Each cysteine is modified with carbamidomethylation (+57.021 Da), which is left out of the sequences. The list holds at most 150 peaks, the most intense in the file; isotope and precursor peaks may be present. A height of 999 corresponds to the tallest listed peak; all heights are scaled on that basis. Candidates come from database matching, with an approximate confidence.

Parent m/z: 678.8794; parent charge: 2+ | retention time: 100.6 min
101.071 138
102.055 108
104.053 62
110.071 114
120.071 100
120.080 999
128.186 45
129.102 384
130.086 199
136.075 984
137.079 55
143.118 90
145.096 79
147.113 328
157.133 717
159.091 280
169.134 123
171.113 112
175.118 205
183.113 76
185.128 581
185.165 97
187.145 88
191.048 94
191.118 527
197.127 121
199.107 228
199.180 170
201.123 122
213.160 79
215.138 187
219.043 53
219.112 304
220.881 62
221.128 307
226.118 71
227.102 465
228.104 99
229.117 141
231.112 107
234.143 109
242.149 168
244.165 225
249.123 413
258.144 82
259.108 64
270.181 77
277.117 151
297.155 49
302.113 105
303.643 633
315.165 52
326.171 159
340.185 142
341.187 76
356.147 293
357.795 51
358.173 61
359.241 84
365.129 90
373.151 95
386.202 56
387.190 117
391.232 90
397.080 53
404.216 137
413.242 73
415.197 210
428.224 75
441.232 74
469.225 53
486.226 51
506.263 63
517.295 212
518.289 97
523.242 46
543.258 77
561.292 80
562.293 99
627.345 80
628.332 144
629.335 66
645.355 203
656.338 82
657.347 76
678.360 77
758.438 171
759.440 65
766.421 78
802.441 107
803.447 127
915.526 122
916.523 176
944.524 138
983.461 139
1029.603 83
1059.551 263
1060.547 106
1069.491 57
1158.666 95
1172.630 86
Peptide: ALIDWIQLQEK
Est. probability: 0.99
Alternative assignments: none found
Theoretical neutral mass: 1355.7449 Da
Mass error: -0.5 ppm
Intensity explained: 30%
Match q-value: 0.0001
Protein's organism: Homo sapiens
Order not fixed by the main ion series: A1-L2, Q9-E10
Peak assignments:
101.071 imm. Q
102.055 imm. E
129.102 y1-18
130.086 y1-17
147.113 y1
157.133 a2
159.091 imm. W
185.128 b2
258.144 y2-18
386.202 y3-18
387.190 y3-17
404.216 y3
413.242 b4
415.197 int. IDW
517.295 y4
543.258 int. DWIQ
627.345 y5-18
628.332 y5-17
629.335 y5-17 isotope
645.355 y5
758.438 y6
759.440 y6 isotope
944.524 y7
1059.551 y8
1060.547 y8 isotope
1172.630 y9

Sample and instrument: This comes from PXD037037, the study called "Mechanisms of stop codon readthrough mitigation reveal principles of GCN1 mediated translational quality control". Organisms in this study: Caenorhabditis elegans and Homo sapiens. Protein digestion was performed with trypsin. Spectra were recorded on Q Exactive HF using HCD fragmentation.